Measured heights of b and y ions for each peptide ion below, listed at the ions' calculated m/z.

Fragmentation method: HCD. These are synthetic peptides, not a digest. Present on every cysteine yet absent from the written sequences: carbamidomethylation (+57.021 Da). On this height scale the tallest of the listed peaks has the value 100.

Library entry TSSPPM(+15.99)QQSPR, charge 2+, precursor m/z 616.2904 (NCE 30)
1130.526	1 [y10]
1043.494	3 [y9]
960.409	1 [b9]
956.462	12 [y8]
873.377	1 [b8]
859.409	16 [y7]
762.356	3 [y6]
745.319	1 [b7]
615.321	3 [y5]
565.767	1 [y10++]
522.251	19 [y9++]
487.262	2 [y4]
478.735	100 [y8++]
470.225	1 [b5]
430.208	10 [y7++]
381.682	1 [y6++]
373.172	1 [b4]
359.204	4 [y3]
276.119	1 [b3]
272.172	3 [y2]
189.087	2 [b2]
175.119	1 [y1]

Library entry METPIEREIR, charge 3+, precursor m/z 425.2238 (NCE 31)
912.526	2 [y7]
702.389	1 [y5]
573.347	2 [y4]
571.812	100 [y9++]
507.291	93 [y8++]
456.767	65 [y7++]
417.246	2 [y3]
408.240	3 [y6++]
362.138	2 [b3]
351.698	3 [y5++]
288.203	35 [y2]
287.177	8 [y4++]
261.090	19 [b2]
175.119	14 [y1]

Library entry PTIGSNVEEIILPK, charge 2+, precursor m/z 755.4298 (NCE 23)
1412.800	5 [y13]
1311.752	21 [y12]
1266.694	25 [b12]
1198.668	45 [y11]
1153.610	18 [b11]
1141.646	12 [y10]
1054.614	9 [y9]
1040.526	14 [b10]
940.571	8 [y8]
927.442	12 [b9]
841.503	19 [y7]
798.399	6 [b8]
706.903	12 [y13++]
669.357	14 [b7]
656.380	27 [y12++]
583.418	6 [y5]
570.288	7 [b6]
470.334	10 [y4]
456.245	8 [b5]
369.213	6 [b4]
357.250	35 [y3]
312.192	15 [b3]
244.166	100 [y2]
199.108	37 [b2]
147.113	6 [y1]

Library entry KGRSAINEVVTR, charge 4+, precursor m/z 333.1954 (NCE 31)
727.421	13 [b7]
613.378	7 [b6]
500.294	3 [b5]
474.303	6 [y4]
428.735	19 [b8++]
415.740	2 [y7++]
375.235	100 [y3]
364.214	19 [b7++]
307.193	6 [b6++]
276.167	37 [y2]
250.651	2 [b5++]
186.124	1 [b2]
175.119	58 [y1]

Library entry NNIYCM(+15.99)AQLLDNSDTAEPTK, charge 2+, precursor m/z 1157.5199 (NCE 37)
1303.638	7 [y12]
1190.554	10 [y11]
1077.469	8 [y10]
962.443	11 [y9]
646.341	9 [y6]
474.256	9 [y4]
345.213	77 [y3]
342.177	54 [b3]
248.160	16 [y2]
229.093	100 [b2]
147.113	10 [y1]

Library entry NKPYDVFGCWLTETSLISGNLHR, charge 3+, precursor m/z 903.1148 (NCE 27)
1440.781	6 [y13]
1380.641	8 [b11]
1327.696	28 [y12]
1267.556	13 [b10]
1233.099	86 [y21++]
1226.649	16 [y11]
1103.042	4 [y19++]
1097.606	29 [y10]
1081.477	12 [b9]
1045.528	7 [y18++]
996.559	39 [y9]
995.994	7 [y17++]
922.460	9 [y16++]
921.446	3 [b8]
909.526	29 [y8]
899.909	6 [b15++]
893.949	4 [y15++]
864.425	14 [b7]
856.393	7 [b14++]
813.934	3 [y14++]
805.869	8 [b13++]
796.442	78 [y7]
741.348	6 [b12++]
720.894	4 [y13++]
717.357	12 [b6]
690.824	3 [b11++]
683.358	100 [y6]
664.352	9 [y12++]
634.282	3 [b10++]
618.288	8 [b5]
613.828	4 [y11++]
596.326	45 [y5]
549.307	13 [y10++]
539.305	7 [y4]
503.261	4 [b4]
498.783	4 [y9++]
455.267	5 [y8++]
425.262	4 [y3]
398.725	8 [y7++]
340.198	2 [b3]
312.178	14 [y2]
243.145	47 [b2]
175.119	25 [y1]

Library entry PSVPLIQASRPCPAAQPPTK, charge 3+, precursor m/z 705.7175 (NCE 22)
1066.535	2 [y10]
1009.546	4 [y19++]
966.030	6 [y18++]
916.496	100 [y17++]
867.970	2 [y16++]
837.443	2 [b16++]
811.428	5 [y15++]
754.886	8 [y14++]
690.856	3 [y13++]
655.338	2 [y12++]
607.381	2 [b6]
525.309	3 [b10++]
442.266	2 [y4]
381.213	1 [b4]
284.160	22 [b3]
185.092	8 [b2]

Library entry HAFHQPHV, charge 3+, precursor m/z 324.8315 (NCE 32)
621.289	10 [b5]
493.231	29 [b4]
356.172	66 [b3]
352.198	27 [y3]
311.148	25 [b5++]
309.161	6 [y5++]
255.145	86 [y2]
247.119	21 [b4++]
209.103	100 [b2]
118.086	24 [y1]

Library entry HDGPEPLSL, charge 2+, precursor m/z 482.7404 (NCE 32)
833.379	5 [b8]
746.347	24 [b7]
633.263	6 [b6]
536.210	100 [b5]
429.271	3 [y4]
407.167	2 [b4]
317.135	5 [b6++]
310.115	5 [b3]
268.609	4 [b5++]
253.093	16 [b2]
219.134	44 [y2]
132.102	29 [y1]
110.071	9 [immonium H]

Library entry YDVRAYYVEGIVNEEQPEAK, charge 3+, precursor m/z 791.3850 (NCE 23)
1428.716	10 [b12]
1342.649	2 [y12]
1329.647	31 [b11]
1216.563	60 [b10]
1213.606	11 [y11]
1159.542	18 [b9]
1113.521	2 [b19++]
1043.500	54 [y9]
1030.499	23 [b8]
964.955	15 [b16++]
944.432	100 [y8]
931.431	19 [b7]
900.926	5 [b15++]
836.404	14 [b14++]
830.389	31 [y7]
771.883	2 [b13++]
768.367	11 [b6]
714.862	19 [b12++]
701.346	34 [y6]
665.327	49 [b11++]
608.785	54 [b10++]
607.307	5 [y11++]
580.275	8 [b9++]
578.796	4 [y10++]
572.304	15 [y5]
522.254	19 [y9++]
515.753	8 [b8++]
472.720	9 [y8++]
466.219	5 [b7++]
444.245	84 [y4]
347.193	1 [y3]
218.150	11 [y2]
147.113	10 [y1]

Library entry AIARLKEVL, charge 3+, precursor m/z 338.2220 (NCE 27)
828.530	3 [y7]
782.488	5 [b7]
757.493	2 [y6]
653.446	3 [b6]
601.392	1 [y5]
525.351	1 [b5]
471.311	40 [y8++]
441.282	3 [b8++]
414.769	100 [y7++]
231.170	12 [y2]
185.128	9 [b2]
132.102	27 [y1]

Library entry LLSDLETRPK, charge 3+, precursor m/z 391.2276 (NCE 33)
945.500	18 [y8]
858.468	24 [y7]
743.441	33 [y6]
630.357	57 [y5]
501.314	53 [y4]
473.254	11 [y8++]
429.738	7 [y7++]
400.267	100 [y3]
372.224	18 [y6++]
244.166	18 [y2]
227.175	10 [b2]
147.113	27 [y1]